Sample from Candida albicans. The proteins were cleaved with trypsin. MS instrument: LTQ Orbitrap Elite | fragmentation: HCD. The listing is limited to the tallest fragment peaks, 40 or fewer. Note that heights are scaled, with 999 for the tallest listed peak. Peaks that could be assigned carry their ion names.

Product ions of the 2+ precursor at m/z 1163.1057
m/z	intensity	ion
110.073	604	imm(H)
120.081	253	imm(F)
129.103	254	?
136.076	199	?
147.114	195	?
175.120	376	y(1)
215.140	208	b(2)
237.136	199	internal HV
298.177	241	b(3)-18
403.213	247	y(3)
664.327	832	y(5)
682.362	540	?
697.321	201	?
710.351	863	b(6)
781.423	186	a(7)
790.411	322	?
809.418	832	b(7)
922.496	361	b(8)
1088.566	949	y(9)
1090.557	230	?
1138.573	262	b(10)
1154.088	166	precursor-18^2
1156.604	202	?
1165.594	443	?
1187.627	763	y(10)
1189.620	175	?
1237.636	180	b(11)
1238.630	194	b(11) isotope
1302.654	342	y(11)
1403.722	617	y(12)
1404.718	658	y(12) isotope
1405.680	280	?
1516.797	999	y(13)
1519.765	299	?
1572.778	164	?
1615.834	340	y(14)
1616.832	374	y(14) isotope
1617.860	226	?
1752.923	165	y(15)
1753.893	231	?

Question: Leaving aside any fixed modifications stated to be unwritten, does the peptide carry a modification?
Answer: None.

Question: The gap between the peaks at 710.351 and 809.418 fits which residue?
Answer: Observed difference: 99.067. Matching residue: valine (V). Residue mass: 99.068.

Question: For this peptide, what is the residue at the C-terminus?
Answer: Arginine, i.e. R.

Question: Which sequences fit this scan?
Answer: ITTEQHVLTDVPLVDNFPMR
Reliability: almost certain

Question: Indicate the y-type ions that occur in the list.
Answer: y1, y3, y5, y9, y10, y11, y12, y13, y14 and y15.

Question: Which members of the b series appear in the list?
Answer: b2, b6, b7, b8, b10 and b11.

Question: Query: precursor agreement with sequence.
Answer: Since the calculated m/z is 1163.0990, the error works out to +5.8 ppm.

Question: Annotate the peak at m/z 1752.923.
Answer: The peak at m/z 1752.923 belongs to y(15), i.e. the last 15 residues (HVLTDVPLVDNFPMR), charge 1+.